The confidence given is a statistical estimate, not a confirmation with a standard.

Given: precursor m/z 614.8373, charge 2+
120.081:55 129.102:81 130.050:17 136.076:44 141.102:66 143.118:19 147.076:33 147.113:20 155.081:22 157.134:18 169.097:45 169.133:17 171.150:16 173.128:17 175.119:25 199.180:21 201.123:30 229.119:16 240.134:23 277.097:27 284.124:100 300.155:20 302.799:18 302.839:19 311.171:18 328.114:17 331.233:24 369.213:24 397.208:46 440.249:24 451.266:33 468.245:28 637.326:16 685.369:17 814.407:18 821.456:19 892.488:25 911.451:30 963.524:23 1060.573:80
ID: APPAAALADIYR
How sure: secure
Elemental formula: C56H89N15O16
Mass error: -0.9 ppm
Bonds covered: 7 of 11
Precursor neutral mass: 1227.660 Da
Termini: one end was not made by the enzyme
Peak annotations: {"136.076": "Y immonium", "141.102": "a_2", "169.097": "b_2", "175.119": "y_1", "240.134": "int(PAA)", "300.155": "int(LAD)", "311.171": "int(PAAA)", "451.266": "y_3", "637.326": "y_5", "821.456": "y_7", "892.488": "y_8", "963.524": "y_9", "1060.573": "y_10"}

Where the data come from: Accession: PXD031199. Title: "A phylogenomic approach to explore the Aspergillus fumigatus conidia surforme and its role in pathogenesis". Digestion enzyme: trypsin. Spectra were acquired on Q Exactive HF.